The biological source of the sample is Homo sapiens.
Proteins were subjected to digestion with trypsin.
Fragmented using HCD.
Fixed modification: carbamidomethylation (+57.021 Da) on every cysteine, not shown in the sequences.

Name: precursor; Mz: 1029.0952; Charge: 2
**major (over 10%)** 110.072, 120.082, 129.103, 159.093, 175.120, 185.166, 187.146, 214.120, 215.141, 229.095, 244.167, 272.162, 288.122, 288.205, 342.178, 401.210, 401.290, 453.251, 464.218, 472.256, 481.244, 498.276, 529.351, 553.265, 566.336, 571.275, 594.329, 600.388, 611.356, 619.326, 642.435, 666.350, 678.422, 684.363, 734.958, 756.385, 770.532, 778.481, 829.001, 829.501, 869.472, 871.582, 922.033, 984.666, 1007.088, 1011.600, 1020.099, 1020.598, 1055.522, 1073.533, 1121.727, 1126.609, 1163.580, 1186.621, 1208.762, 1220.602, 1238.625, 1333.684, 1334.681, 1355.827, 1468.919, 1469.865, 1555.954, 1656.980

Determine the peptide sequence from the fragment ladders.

The precursor, m/z 1029.0952 with charge state 2+, has neutral mass 2056.176 Da.

y-ion ladder, read starting at the C-terminus, from H2O plus a proton (19.018):
y1 175.120: +156.102 = R
y2 288.205: +113.085 = L/I
y3 401.290: +113.085 = L/I
y4 529.351: +128.061 = Q
y5 642.435: +113.084 = L/I
y6 770.532: +128.097 = K
y7 871.582: +101.050 = T
y8 984.666: +113.084 = L/I
y9 1121.727: +137.061 = H
y10 1208.762: +87.035 = S
y11 1355.827: +147.065 = F
y12 1468.919: +113.092 = L/I
y13 1555.954: +87.035 = S
Step from the last y ion to MH+: 501.23 = a gap, left open

Start at 1.007 (a proton) and follow the b series from the N-terminus:
b2 215.141: +214.134 = possibly L/I + T
b3 272.162: +57.021 = G
b4 401.210: +129.048 = E
b 1073.533: +672.323 = a gap, left open
b 1186.621: +113.088 = L/I

Joining the ladders at b 401.210 and y 1555.954: 101.03 = T

These singly charged ions give only part of the sequence: [214.134 Da]GETSLFSHLTKLQLLR. Mass does not tell L from I, so L stands for either.

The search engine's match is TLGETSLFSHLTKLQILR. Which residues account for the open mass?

TL accounts for the 214.134 gap (calc. 214.132).
Total: 2056.168 Da calculated, 2056.176 Da from the precursor.

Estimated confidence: 0.99
Assignments: imm H = 110.072 | imm F = 120.082 | y1 = 175.120 | a2 = 187.146 | b2 = 215.141 | a3 = 244.167 | b3 = 272.162 | internal-GET = 288.122 | y2 = 288.205 | b4 = 401.210 | y3 = 401.290 | y4 = 529.351 | b6-H2O = 571.275 | y5 = 642.435 | y11++ = 678.422 | b7-H2O = 684.363 | y12++ = 734.958 | y6 = 770.532 | y13++ = 778.481 | y14++ = 829.001 | y14++ isotope = 829.501 | y7 = 871.582 | y16++ = 922.033 | y8 = 984.666 | prec-H2O++ = 1020.099 | prec-NH3++ = 1020.598 | b10-H2O = 1055.522 | b10 = 1073.533 | y9 = 1121.727 | b11 = 1186.621 | y10 = 1208.762 | y11 = 1355.827 | y12 = 1468.919 | y13 = 1555.954 | y14 = 1656.980